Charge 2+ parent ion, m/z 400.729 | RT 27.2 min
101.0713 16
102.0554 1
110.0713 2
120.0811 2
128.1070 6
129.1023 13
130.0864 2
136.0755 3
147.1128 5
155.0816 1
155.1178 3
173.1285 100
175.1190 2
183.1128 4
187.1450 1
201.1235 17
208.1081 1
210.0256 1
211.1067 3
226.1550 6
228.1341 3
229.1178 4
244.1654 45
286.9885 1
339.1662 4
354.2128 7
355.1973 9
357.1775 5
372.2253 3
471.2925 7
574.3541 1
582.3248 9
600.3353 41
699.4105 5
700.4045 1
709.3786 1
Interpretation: TVEVQPK, very high, 99%
PTMs: none
Monoisotopic mass: 799.4440 Da
Cleavages seen: 6 of 6
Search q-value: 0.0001
Peak labels: 147.11 [y_1], 244.17 [y_2], 372.23 [y_3], 471.29 [y_4], 600.34 [y_5], 699.41 [y_6], 201.12 [b_2], 129.10 [y_1-H2O], 130.09 [y_1-NH3], 226.16 [y_2-H2O], 354.21 [y_3-H2O], 355.20 [y_3-NH3], 582.32 [y_5-H2O], 183.11 [b_2-H2O], 173.13 [a_2], 211.11 [int(VE-H2O)], 228.13 [int(VQ)], 229.12 [int(VE)], 339.17 [int(EVQ-H2O)], 357.18 [int(EVQ)], 101.07 [imm. Q], 102.06 [imm. E]

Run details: The digesting enzyme was trypsin. MS instrument: Q Exactive | fragmentation: HCD.